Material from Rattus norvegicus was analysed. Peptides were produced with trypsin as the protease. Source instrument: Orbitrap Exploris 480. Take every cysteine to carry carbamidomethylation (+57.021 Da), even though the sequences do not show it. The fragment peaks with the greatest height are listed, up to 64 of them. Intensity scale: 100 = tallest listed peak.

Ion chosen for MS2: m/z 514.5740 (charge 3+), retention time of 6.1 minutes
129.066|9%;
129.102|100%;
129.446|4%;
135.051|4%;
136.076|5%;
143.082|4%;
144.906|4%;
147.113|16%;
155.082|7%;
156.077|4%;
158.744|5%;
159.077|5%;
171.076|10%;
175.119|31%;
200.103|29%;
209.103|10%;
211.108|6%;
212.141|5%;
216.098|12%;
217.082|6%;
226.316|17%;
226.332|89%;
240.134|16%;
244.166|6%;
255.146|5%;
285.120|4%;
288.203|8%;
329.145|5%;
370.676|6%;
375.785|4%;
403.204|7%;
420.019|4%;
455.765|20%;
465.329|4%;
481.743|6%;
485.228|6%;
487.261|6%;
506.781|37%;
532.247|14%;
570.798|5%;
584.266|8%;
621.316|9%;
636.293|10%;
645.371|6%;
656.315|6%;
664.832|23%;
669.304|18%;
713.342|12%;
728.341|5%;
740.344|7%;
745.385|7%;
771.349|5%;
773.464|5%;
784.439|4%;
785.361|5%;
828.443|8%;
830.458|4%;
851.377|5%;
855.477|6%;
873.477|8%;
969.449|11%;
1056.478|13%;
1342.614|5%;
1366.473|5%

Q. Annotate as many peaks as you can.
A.
y1: 175.119
b2: 200.103
y6^2: 370.676
y3: 403.204
y8^2: 485.228
y4: 532.247
y10-NH3^2: 584.266
y11^2: 636.293
y5: 669.304
y6: 740.344
y7-NH3: 851.377
y8: 969.449
y9: 1056.478
y12: 1342.614

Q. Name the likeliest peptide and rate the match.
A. AQASQSTQAHENNR
How sure: confident, 99%
Close rivals: none

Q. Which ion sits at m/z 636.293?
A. The ion y11^2 gives the peak at m/z 636.293; it corresponds to the last 11 residues (SQSTQAHENNR), charge 2+.

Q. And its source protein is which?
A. Coronin-7 (Coro7, O35828), residues 201 to 214 (shared; other genes: 1).